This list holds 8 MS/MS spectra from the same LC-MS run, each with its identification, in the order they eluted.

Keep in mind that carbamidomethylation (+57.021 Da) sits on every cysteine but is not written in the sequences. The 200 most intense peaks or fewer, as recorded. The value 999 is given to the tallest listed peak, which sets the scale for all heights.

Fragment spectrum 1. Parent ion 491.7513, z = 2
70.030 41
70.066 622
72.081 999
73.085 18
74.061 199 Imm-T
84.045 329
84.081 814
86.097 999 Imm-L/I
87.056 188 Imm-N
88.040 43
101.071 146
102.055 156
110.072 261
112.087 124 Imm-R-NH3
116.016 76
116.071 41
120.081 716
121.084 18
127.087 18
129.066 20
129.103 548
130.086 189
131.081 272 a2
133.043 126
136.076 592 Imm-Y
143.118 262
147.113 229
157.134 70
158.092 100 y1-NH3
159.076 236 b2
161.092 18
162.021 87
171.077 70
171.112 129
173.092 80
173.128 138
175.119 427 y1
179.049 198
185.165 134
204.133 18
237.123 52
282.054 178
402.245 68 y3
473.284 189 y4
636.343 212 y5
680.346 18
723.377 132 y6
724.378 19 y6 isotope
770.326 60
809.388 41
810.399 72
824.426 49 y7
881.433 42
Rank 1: SATSYALNR
Assignment confidence: 0.99
Modifications: none
Explained intensity: 35%
Bonds covered: 6 of 8
Measured neutral mass: 981.488 Da

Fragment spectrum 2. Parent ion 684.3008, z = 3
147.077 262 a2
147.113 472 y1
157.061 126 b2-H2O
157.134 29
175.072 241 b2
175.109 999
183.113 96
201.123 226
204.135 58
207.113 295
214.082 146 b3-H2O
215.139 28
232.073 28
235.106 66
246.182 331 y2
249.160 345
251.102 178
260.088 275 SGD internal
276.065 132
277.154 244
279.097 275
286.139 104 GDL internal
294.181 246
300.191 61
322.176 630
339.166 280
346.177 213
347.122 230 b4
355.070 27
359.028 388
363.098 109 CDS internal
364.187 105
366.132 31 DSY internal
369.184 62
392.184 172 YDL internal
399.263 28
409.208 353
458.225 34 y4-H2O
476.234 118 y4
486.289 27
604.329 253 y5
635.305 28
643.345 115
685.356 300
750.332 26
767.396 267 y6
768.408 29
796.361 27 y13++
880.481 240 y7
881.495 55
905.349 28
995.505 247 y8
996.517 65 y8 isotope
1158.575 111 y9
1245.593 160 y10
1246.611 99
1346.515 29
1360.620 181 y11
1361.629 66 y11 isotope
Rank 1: SSGDLACDSYDLYKDDVK
Assignment confidence: 0.99
Modifications: only the fixed ones
Explained intensity: 41%
Bonds covered: 13 of 17
Measured neutral mass: 2049.881 Da

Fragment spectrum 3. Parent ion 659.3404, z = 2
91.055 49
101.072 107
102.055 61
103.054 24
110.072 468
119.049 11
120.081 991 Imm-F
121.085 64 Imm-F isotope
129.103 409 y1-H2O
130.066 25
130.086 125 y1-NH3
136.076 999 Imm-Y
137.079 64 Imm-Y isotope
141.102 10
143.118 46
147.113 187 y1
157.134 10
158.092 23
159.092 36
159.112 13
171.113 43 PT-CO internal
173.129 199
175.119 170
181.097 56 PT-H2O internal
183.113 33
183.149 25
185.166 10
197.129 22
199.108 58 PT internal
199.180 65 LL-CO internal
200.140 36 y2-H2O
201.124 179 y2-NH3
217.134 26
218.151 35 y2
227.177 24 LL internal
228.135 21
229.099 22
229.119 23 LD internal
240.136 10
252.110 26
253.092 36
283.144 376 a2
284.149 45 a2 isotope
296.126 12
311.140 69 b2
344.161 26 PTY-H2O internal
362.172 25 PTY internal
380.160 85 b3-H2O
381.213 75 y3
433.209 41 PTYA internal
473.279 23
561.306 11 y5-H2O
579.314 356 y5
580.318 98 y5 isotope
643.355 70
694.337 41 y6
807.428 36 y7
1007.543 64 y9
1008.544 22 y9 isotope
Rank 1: FYSLLDPTYAK
Assignment confidence: 0.99
Modifications: none
Explained intensity: 75%
Bonds covered: 7 of 10
Measured neutral mass: 1316.666 Da

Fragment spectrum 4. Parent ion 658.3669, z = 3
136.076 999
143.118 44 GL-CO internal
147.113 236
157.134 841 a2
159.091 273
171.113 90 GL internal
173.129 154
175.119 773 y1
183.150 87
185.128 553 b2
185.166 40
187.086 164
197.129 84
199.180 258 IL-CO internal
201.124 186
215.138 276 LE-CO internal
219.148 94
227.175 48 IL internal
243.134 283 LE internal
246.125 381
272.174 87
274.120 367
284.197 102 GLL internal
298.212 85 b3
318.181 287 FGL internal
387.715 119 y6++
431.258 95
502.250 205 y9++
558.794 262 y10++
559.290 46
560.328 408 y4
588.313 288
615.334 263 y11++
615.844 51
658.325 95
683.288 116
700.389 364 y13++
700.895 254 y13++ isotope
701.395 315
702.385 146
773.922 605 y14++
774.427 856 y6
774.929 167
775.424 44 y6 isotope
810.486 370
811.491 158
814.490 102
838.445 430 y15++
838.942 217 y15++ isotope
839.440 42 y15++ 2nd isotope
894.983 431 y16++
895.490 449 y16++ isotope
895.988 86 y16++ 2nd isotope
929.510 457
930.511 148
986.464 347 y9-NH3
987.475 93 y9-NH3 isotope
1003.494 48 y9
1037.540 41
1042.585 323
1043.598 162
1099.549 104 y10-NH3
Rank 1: AILEFGLLLGGDVDTQRR
Assignment confidence: 0.99
Modifications: none
Explained intensity: 60%
Bonds covered: 10 of 17
Measured neutral mass: 1972.079 Da
Probable co-eluting peptide: SWLDLLSQTPR (2+, m/z 658.35): y2 272.174, b2 274.120, y5 588.313, y6 701.395, y8 929.510, y9 1042.585

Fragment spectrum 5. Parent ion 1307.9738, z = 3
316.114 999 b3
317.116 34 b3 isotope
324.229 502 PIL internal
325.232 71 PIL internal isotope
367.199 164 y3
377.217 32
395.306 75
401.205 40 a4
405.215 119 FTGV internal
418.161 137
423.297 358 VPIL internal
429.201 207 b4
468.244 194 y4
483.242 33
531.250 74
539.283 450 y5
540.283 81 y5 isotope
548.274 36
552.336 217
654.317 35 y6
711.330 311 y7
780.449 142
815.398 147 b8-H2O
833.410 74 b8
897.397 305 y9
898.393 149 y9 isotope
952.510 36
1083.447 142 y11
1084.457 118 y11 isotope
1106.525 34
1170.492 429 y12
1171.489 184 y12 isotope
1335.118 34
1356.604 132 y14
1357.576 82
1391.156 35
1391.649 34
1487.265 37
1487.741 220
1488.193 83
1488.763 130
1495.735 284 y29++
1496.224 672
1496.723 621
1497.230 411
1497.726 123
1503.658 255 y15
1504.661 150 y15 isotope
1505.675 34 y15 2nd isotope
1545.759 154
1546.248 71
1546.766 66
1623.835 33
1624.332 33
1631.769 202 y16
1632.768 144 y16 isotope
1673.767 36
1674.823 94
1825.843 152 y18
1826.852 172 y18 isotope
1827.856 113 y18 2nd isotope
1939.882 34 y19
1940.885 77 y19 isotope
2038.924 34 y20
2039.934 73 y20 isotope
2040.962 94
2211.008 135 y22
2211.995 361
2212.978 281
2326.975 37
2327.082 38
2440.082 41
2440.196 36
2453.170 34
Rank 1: GEELFTGVVPILVELDGDVNGHKFSVSGEGEGDATYGK
Assignment confidence: 0.99
Modifications: none
Explained intensity: 60%
Bonds covered: 19 of 37
Species: Aequorea victoria
Measured neutral mass: 3920.900 Da

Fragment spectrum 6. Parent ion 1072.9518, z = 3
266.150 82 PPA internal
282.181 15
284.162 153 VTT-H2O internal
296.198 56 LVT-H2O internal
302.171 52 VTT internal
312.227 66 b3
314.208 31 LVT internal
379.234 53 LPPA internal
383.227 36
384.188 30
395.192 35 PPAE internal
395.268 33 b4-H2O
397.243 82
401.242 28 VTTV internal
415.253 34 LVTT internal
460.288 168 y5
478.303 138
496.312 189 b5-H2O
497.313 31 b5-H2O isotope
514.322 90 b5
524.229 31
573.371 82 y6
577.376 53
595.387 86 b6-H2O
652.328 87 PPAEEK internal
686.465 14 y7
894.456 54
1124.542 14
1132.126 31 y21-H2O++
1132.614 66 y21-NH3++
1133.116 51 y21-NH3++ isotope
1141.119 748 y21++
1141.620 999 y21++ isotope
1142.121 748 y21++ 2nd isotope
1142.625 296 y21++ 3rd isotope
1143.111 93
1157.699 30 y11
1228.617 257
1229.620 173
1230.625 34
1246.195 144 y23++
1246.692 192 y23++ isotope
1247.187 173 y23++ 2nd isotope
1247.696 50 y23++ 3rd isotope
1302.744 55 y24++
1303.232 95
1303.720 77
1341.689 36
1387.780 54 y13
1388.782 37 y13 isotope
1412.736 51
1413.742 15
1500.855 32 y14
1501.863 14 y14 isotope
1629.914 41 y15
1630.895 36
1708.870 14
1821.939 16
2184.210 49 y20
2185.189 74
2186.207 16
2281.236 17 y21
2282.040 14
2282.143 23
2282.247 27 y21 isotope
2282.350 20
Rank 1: VLVTTVIPLPPAEEKELTETLQEIIGAGKK
Assignment confidence: 0.90
Modifications: none
Explained intensity: 78%
Bonds covered: 13 of 29
Measured neutral mass: 3215.834 Da

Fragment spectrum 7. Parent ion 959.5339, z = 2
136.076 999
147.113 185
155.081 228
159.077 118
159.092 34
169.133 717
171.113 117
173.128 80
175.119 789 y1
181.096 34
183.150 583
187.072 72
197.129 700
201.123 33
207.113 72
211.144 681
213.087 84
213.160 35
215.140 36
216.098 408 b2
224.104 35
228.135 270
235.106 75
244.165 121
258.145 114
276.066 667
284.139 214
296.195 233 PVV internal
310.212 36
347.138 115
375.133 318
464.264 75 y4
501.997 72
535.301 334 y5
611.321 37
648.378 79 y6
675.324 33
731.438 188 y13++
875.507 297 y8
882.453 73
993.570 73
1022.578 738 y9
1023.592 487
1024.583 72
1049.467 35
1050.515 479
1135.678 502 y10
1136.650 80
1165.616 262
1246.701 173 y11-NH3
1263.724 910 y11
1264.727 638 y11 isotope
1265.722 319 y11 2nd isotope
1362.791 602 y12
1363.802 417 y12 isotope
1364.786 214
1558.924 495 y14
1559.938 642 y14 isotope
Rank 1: SQGSPVVQIFQVIAAAFR
Assignment confidence: 0.99
Modifications: none
Explained intensity: 47%
Bonds covered: 12 of 17
Measured neutral mass: 1917.053 Da

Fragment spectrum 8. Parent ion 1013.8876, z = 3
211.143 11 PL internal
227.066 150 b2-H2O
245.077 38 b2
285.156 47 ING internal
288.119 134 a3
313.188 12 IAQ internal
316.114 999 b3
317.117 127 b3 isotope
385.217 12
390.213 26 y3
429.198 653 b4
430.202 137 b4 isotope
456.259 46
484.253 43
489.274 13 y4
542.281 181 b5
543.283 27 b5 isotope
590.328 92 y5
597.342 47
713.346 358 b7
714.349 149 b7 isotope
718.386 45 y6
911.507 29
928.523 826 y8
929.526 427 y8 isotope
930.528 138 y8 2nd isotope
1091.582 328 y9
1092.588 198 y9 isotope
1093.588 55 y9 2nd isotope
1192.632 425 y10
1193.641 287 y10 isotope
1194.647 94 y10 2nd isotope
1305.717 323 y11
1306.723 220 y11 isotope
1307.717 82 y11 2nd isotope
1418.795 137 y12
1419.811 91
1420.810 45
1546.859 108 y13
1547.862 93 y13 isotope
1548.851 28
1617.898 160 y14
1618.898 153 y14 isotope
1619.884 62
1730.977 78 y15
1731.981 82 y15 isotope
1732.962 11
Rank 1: (+42.01)-SDALINGLAGAGGGIIAQLLTYPLQTVNTR
Assignment confidence: 0.99
Modifications: acetylation on the N-terminus
Explained intensity: 95%
Bonds covered: 17 of 29
Measured neutral mass: 3038.641 Da

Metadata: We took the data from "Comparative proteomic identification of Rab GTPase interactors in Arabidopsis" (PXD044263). The sample was sourced from Arabidopsis thaliana. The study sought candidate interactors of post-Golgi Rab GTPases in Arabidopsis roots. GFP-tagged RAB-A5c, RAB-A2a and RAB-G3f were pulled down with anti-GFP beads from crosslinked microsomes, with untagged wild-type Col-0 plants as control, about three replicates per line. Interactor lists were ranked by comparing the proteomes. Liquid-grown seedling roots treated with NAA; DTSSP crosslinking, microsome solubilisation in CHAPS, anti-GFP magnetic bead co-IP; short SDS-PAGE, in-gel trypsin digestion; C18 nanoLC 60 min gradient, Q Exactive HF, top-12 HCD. The sample: strain: Col-0; material: roots; treatment: naphthyl acetic acid; dose: 5 µM; time: 3 days after treatment (17 days growth); medium: 0.3x Murashige and Skoog, 1% sucrose, liquid; extract: anti-GFP co-immunoprecipitation of crosslinked microsomes. Enzyme: trypsin.